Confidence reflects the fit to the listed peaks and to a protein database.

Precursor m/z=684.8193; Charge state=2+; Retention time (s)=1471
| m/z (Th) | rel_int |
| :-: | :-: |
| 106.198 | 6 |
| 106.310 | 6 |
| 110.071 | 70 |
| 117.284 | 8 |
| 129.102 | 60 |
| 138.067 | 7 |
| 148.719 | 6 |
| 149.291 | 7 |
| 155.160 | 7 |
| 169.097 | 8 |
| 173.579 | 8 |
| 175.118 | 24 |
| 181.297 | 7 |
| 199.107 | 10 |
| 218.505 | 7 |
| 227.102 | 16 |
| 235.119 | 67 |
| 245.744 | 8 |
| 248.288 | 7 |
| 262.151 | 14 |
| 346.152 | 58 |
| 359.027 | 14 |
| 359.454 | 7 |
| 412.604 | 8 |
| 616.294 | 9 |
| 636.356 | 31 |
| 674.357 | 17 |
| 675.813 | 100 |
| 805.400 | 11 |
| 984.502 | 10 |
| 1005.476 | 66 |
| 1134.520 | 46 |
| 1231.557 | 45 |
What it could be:
  HPEAEMAQNSVR | very strong
Monoisotopic mass: 1367.6252 Da
Error: -0.8 ppm
Share of listed intensity explained: 64%
Cleavages seen: 6 of 11
Protein: Junction plakoglobin (JUP, P14923)
Taxon: Homo sapiens
Residues whose order the peaks leave open: A4-E5, A7-V11
Labelled peaks:
* 175.118 = y1+
* 674.357 = y6+
* 805.400 = y7+
* 1005.476 = y9+
* 1134.520 = y10+
* 616.294 = y11++
* 235.119 = b2+
* 346.152 = b3-H2O+
* 675.813 = precursor-H2O++
* 199.107 = internal PE-CO
* 227.102 = internal PE
* 110.071 = imm(H)

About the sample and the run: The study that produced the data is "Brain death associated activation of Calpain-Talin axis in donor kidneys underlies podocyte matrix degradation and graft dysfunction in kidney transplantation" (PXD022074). This sample is of Homo sapiens origin. Sample details: run type: fraction series; material: kidney cortex biopsy, pooled; fraction: gel slice 08. Digestion protease: trypsin. Spectrometer: Q Exactive HF.